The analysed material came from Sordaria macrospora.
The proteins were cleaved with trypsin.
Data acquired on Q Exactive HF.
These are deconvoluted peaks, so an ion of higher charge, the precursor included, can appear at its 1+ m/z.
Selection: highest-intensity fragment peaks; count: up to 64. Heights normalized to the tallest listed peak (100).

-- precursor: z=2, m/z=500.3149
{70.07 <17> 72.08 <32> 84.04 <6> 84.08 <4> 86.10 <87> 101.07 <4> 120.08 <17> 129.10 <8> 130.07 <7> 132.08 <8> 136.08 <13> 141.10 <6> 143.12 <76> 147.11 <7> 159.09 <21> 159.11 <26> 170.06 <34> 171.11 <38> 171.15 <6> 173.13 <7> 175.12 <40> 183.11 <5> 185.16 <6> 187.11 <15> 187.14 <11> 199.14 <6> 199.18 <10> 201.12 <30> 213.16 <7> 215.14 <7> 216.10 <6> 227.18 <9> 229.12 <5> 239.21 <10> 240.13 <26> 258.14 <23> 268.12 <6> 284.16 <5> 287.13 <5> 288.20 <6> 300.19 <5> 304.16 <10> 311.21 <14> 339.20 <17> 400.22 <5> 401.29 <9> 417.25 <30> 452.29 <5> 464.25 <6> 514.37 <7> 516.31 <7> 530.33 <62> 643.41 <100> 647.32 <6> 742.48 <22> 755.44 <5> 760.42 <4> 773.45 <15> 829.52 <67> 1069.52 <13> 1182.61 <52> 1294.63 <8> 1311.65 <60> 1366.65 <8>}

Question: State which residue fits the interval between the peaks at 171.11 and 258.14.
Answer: Observed 87.03, residue mass 87.03, matched to serine (S).

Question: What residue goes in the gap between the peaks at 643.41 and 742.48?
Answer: The step is 99.07; valine (V) has residue mass 99.07 and matches it.

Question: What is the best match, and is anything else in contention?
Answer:
- GLSVLLIER: almost certain

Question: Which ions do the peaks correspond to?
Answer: y5 = 643.41, immonium L/I = 86.10, a2 = 143.12, y7 = 829.52, y4 = 530.33, y1 = 175.12, b2 = 171.11, immonium V = 72.08, int LS = 201.12, y3 = 417.25, int SV-CO = 159.11, b3-H2O = 240.13, b3 = 258.14, y6 = 742.48, b4-H2O = 339.20, int SV = 187.11, y2 = 304.16, int LL-CO = 199.18, int LL = 227.18, int VL = 213.16, int LS-CO = 173.13, int VL-CO = 185.16, immonium E-H2O = 84.04, int LSV = 300.19, int LS-H2O = 183.11, y3-NH3 = 400.22, y2-NH3 = 287.13, b5-H2O = 452.29

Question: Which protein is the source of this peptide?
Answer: Cytochrome b5 heme-binding domain-containing protein (SMACR_05553, A0A8S9A050), residues 306 to 314.

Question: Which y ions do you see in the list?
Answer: y1, y2, y3, y4, y5, y6 and y7.